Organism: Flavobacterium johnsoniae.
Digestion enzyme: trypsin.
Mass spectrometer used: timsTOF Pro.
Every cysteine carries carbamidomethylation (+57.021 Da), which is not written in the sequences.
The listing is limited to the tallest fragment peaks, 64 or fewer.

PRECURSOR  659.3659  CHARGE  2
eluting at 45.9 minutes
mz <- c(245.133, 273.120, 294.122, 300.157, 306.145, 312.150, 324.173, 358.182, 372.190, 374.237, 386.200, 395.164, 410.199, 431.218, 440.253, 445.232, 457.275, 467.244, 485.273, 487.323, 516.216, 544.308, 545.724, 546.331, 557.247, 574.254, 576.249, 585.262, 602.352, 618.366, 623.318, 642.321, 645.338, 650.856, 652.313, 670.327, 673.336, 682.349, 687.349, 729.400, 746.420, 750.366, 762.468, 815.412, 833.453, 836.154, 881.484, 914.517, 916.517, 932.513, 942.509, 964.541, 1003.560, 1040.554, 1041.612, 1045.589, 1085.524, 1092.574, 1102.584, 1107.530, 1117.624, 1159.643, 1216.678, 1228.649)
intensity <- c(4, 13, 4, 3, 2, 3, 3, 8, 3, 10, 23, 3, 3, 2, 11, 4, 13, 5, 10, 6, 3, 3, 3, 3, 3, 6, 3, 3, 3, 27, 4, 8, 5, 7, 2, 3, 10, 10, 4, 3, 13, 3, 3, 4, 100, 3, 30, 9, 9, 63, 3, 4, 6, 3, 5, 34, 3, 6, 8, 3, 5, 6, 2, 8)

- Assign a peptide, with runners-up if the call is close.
  TGNIVSQMLNIK (confidence 0.99)

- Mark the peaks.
  internal ML (245.133); b3 (273.120); y3 (374.237); b4 (386.200); a5 (457.275); b5 (485.273); y4 (487.323); y5 (618.366); precursor-17^2+ (650.856); b7-18 (682.349); y6-17 (729.400); y6 (746.420); y7 (833.453); y8-18 (914.517); y8 (932.513); y9 (1045.589); y10 (1159.643); y11 (1216.678)